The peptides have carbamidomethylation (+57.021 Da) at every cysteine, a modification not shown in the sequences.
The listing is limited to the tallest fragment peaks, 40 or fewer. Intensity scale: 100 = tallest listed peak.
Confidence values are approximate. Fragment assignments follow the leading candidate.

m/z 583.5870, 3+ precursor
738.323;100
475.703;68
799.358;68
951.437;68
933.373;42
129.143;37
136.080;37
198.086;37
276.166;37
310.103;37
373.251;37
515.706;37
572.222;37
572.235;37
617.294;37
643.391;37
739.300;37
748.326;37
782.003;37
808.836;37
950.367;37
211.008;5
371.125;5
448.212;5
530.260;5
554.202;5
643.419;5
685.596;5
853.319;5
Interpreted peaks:
276.166 → y2
738.323 → y6
475.703 → y8^2
572.235 → b6
799.358 → b8
933.373 → y8-NH3
Potential peptides:
1) SPNTDGINPDSCTNTR [90%]
Modifications: only the fixed ones; Theoretical neutral mass: 1747.7431 Da; Precursor mass error: -2.3 ppm; Matched intensity: 36%; Backbone bonds with an ion: 4 of 15; Order not shown by the fragments: S1-G6, I7-N8, P9-D10, S11-N14, T15-R16

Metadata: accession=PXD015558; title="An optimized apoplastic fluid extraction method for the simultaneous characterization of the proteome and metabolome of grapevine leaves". Taxon: Vitis vinifera. The digestion used trypsin. MS used: TripleTOF 6600.